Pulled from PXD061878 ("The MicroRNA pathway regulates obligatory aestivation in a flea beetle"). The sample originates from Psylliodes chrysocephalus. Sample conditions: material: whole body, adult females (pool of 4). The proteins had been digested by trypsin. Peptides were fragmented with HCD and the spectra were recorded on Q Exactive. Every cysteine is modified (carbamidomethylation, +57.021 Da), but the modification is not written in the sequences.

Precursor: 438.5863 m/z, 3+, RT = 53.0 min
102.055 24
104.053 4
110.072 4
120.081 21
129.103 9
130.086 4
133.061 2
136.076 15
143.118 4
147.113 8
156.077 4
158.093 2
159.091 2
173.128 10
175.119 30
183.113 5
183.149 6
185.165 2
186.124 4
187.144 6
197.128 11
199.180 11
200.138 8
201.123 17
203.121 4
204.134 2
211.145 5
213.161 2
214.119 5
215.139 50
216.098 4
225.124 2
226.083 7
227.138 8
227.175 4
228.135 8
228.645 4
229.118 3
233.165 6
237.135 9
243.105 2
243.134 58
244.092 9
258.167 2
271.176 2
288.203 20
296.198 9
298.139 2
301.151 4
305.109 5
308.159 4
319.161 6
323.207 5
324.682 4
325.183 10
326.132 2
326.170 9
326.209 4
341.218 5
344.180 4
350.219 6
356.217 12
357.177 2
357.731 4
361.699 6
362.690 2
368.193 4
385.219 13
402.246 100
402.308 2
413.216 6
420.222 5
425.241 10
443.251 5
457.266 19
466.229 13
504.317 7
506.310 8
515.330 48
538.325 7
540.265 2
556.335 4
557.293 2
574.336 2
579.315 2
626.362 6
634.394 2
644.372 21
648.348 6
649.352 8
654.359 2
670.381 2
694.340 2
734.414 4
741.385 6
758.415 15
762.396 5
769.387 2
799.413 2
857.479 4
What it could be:
#1 LEITVNELNIR	0.99
Modifications: none | Chemical formula: C57H100N16O19 | Calculated mass: 1312.7351 Da | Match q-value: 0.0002 | Source protein: Paramyosin (PSYICH_LOCUS13448, A0A9P0GES1) | Species: Psylliodes chrysocephalus
Ions assigned:
mz,ion
175.119,y1
288.203,y2
402.246,y3
515.330,y4
258.167,y4++
644.372,y5
758.415,y6
857.479,y7
243.134,b2
356.217,b3
457.266,b4
556.335,b5
670.381,b6
799.413,b7
158.093,y1-NH3
271.176,y2-NH3
385.219,y3-NH3
626.362,y5-H2O
741.385,y6-NH3
225.124,b2-H2O
538.325,b5-H2O
215.139,a2
173.128,internal TV-CO
183.113,internal TV-H2O
186.124,internal VN-CO
200.138,internal LN-CO
201.123,internal TV
214.119,internal VN
216.098,internal NE-CO
226.083,internal NE-H2O
228.135,internal LN
244.092,internal NE
326.170,internal EIT-H2O
341.218,internal LNI
344.180,internal EIT
357.177,internal NEL
443.251,internal EITV
102.055,imm E